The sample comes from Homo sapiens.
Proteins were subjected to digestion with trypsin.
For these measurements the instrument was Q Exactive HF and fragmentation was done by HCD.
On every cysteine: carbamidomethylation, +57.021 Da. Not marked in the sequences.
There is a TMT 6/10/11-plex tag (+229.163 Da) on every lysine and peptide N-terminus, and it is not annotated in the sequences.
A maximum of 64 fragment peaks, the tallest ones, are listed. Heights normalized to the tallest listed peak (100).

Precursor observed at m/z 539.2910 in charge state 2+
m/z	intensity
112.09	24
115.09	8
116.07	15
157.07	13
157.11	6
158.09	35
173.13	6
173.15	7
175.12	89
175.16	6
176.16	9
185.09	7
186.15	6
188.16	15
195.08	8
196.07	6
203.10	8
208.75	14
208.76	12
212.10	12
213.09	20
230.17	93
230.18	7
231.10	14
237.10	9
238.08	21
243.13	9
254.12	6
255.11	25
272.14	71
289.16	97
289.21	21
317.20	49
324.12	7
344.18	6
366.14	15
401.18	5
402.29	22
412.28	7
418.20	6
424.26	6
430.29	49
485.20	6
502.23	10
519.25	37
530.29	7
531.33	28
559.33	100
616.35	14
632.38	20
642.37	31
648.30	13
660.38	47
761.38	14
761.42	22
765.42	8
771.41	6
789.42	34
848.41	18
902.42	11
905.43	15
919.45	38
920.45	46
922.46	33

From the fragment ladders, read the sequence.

Charge 2+ and m/z 539.2910 put the neutral mass of the precursor at 1076.567 Da.

We read the y series from the C-terminus, starting from water plus a proton (19.018):
y1 175.12: +156.10 = R
y2 289.16: +114.04 = N
y3 418.20: +129.04 = E
y4 519.25: +101.05 = T
y5 648.30: +129.05 = E
y6 761.38: +113.08 = L/I
Going from the last y ion to the whole peptide (MH+): 316.19 = S with the terminal +229.16

b-ion ladder, read starting at the N-terminus, from a single proton (1.007):
b1 317.20: +316.19 = S with the terminal +229.16
b2 430.29: +113.09 = L/I
b3 559.33: +129.04 = E
b4 660.38: +101.05 = T
b5 789.42: +129.04 = E
Mass difference, last b ion to MH+ minus H2O: 270.14 = a gap that fits N + R (order open)

The matched peptide reads SLETENR and has a calculated mass of 1076.566 Da. Telling L from I takes more than these masses.

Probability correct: 99%
Labelled peaks: 175.12: y1; 289.16: y2; 418.20: y3; 519.25: y4; 648.30: y5; 761.38: y6; 317.20: b1; 430.29: b2; 559.33: b3; 660.38: b4; 789.42: b5; 157.11: y1-H2O; 158.09: y1-NH3; 272.14: y2-NH3; 401.18: y3-NH3; 502.23: y4-NH3; 412.28: b2-H2O; 642.37: b4-H2O; 771.41: b5-H2O; 289.21: a1; 402.29: a2; 531.33: a3; 632.38: a4; 761.42: a5; 530.29: precursor-H2O++; 203.10: int ET-CO; 213.09: int ET-H2O; 231.10: int ET; 243.13: int LE; 344.18: int LET; 112.09: imm(R-NH3); 230.17: tag ion